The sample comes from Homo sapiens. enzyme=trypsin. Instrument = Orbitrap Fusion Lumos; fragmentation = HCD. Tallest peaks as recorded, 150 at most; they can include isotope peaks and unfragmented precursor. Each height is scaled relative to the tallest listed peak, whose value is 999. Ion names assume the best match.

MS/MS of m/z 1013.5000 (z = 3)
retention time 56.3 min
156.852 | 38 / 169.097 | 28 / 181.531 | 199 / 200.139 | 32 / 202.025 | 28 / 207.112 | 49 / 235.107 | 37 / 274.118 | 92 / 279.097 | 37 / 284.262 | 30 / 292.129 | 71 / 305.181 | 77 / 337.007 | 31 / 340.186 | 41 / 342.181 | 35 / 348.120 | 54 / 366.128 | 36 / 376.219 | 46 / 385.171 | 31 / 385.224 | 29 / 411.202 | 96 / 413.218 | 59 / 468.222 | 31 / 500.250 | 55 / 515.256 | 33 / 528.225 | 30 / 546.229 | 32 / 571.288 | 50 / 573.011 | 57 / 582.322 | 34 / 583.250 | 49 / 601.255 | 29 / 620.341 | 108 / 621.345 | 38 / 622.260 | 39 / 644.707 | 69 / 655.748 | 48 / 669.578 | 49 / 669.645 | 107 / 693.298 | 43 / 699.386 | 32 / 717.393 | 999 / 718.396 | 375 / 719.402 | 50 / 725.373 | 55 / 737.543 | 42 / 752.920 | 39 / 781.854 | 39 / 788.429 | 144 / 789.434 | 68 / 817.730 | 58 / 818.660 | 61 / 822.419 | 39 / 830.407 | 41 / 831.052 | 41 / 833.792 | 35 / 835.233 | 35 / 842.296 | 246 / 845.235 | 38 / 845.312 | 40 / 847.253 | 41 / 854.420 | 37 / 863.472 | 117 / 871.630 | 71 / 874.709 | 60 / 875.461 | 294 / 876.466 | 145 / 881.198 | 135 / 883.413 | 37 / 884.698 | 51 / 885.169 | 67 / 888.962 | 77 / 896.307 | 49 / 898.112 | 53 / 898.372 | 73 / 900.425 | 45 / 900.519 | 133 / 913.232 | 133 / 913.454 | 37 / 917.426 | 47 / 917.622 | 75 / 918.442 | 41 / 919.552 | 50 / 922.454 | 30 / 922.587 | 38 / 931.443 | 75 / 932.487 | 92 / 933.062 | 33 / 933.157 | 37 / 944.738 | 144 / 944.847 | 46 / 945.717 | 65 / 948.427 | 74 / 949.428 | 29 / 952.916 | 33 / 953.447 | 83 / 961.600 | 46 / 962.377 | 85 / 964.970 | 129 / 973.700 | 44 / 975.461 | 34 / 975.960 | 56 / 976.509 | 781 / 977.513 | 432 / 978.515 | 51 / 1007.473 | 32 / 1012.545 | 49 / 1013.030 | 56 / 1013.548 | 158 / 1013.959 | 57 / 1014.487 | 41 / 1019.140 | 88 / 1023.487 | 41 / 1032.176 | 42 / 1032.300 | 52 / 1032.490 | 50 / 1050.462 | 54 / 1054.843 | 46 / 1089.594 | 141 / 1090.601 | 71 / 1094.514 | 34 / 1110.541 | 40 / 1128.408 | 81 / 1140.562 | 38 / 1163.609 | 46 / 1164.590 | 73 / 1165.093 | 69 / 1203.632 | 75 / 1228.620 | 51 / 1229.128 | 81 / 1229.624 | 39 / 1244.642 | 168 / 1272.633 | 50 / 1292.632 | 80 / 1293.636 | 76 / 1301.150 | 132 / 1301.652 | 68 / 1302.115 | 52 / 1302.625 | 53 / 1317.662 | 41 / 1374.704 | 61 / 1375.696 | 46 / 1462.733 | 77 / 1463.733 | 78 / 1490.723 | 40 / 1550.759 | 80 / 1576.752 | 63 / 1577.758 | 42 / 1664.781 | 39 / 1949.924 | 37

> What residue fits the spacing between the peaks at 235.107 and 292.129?
Measured gap 57.022 versus residue mass 57.021: a match to glycine (G).

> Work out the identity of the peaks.
- 305.181: y(3) +SAK
- 376.219: y(4) +A
- 620.341: y(6) +PF
- 717.393: y(7) +P
- 788.429: y(8) +A
- 875.461: y(9) +S
- 976.509: y(10) +T
- 1089.594: y(11) +I
- 1203.632: y(12) +N
- 1374.704: y(14) +GN
- 1576.752: y(16) +SN(+0.98)
- 1164.590: y(24)^2
- 1228.620: y(26)^2 +GA
- 235.107: b(2) +FS
- 292.129: b(3) +G
- 583.250: b(6) +FGS
- 953.447: b(11)
- 1292.632: b(14) +PLE
- 1462.733: b(16) +GL
- 1664.781: b(18) +SN(+0.98)
- 918.442: b(20)^2 +GN
- 975.461: b(21)^2 +N
- 200.139: y(2)-18
- 699.386: y(7)-18
- 274.118: b(3)-18
- 622.260: b(7)-18
- 693.298: b(8)-18
- 468.222: b(11)-18^2
- 1032.490: b(12)-18
- 1023.487: b(22)-17^2
- 207.112: a(2)
- 169.097: internal-AP
- 340.186: internal-PLE
- 342.181: internal-PPF
- 413.218: internal-APPF
- 500.250: internal-PPFAS
- 571.288: internal-PPFASA
- 621.345: y(6)+i
- 718.396: y(7)+i
- 719.402: y(7)+2i
- 789.434: y(8)+i
- 876.466: y(9)+i
- 975.960: b(21)^2+i
- 977.513: y(10)+i
- 978.515: y(10)+2i
- 1090.601: y(11)+i
- 1165.093: y(24)^2+i
- 1229.128: y(26)^2+i
- 1229.624: y(26)^2+2i
- 1293.636: b(14)+i
- 1375.696: y(14)+i
- 1463.733: b(16)+i
- 1577.758: y(16)+i

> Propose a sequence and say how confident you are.
FSGFGSGAGGKPLEGLSN(+0.98)GNNITSAPPFASAK
Confidence: very likely, 95%

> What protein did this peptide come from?
Nuclear pore complex protein Nup50 (NUP50, Q9UKX7), residues 73 to 104.

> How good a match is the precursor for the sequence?
The error is 0.0 ppm, given a calculated m/z of 1013.5000.

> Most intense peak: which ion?
For m/z 717.393, the assignment is y(7): the last 7 residues (PPFASAK), charge 1+.